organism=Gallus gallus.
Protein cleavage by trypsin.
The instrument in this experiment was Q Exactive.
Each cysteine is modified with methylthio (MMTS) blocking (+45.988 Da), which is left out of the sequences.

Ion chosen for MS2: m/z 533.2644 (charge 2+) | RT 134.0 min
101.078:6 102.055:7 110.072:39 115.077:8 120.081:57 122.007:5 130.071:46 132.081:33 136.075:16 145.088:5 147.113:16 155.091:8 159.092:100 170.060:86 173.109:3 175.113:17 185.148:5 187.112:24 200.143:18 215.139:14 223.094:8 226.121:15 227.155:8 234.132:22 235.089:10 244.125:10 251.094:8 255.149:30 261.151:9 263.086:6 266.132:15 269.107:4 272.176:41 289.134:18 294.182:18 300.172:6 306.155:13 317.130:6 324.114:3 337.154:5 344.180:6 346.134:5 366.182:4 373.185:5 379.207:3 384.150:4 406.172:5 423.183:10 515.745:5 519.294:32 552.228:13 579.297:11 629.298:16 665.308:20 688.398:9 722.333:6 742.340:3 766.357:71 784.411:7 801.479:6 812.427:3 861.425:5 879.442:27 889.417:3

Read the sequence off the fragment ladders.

Precursor m/z 533.2644 at 2+ works out to 1064.514 Da neutral mass.

y ladder from the C-terminus, baseline water + proton = 19.018:
y2 324.114: +305.096 = a gap that may be C(+45.99) + R (this step gives no order)
y3 423.183: +99.069 = V
y4 552.228: +129.045 = E
y5 665.308: +113.080 = L/I
y6 766.357: +101.049 = T
y7 879.442: +113.085 = L/I
Subtract the last y ion from the whole peptide (MH+): 186.08 = W

That gives WLTLEV[305.096]; these steps do not settle the rest. Leu and Ile weigh the same, so both are written L.

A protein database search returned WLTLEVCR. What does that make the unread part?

The gap of 305.096 is C[Methylthio]R, calculated 305.098.
Peptide mass: 1064.515 Da (calculated).

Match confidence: 99%
Fragment ions:
ion	m/z
imm E	102.055
imm W	159.092
a2+	272.176
b2+	300.172
y2+	324.114
int. TLE	344.180
y3+	423.183
y4+	552.228
y5+	665.308
y6+	766.357
y7-H2O+	861.425
y7+	879.442